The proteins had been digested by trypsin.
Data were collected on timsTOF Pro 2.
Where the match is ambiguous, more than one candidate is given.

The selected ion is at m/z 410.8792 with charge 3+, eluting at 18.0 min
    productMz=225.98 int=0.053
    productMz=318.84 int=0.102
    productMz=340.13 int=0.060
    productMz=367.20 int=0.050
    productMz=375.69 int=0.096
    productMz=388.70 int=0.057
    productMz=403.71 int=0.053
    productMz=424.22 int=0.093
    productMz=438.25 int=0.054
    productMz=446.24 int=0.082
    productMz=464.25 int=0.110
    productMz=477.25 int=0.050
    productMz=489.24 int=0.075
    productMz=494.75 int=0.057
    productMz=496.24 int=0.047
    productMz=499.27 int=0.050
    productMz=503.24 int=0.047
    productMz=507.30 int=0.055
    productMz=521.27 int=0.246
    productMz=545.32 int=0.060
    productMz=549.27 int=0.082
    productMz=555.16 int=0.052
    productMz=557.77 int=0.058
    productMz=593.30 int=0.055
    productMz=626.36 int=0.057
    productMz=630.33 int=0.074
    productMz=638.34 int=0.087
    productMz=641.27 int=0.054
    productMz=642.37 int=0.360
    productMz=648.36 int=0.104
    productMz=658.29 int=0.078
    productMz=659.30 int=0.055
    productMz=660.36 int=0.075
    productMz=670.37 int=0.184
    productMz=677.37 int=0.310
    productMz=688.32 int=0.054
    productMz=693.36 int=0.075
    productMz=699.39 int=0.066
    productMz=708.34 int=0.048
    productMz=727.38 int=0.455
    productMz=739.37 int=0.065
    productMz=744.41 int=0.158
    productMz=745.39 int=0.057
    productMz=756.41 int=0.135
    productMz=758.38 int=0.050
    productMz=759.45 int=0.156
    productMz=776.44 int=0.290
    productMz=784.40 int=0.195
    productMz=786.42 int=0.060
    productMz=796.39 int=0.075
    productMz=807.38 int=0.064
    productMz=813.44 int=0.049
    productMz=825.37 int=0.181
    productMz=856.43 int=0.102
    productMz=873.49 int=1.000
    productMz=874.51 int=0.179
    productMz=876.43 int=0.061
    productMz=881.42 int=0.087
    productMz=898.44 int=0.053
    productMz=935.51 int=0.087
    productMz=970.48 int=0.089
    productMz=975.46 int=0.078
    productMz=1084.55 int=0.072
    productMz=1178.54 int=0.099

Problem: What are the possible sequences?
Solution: ENNPVRGPYGK (prob. 0.99)

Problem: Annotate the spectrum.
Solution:
340.13  b3-H2O+
367.20  y3+
464.25  y4+
507.30  internal-PVRGP
521.27  y5+
670.37  internal-PVRGPY
677.37  y6+
776.44  y7+
873.49  y8+
1084.55  y10-NH3+

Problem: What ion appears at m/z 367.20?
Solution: For m/z 367.20, the assignment is y3+: the last 3 residues (YGK), charge 1+.

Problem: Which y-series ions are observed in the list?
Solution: y3, y4, y5, y6, y7 and y8.

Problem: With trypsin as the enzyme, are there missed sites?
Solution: The number of missed sites is 1: after R6.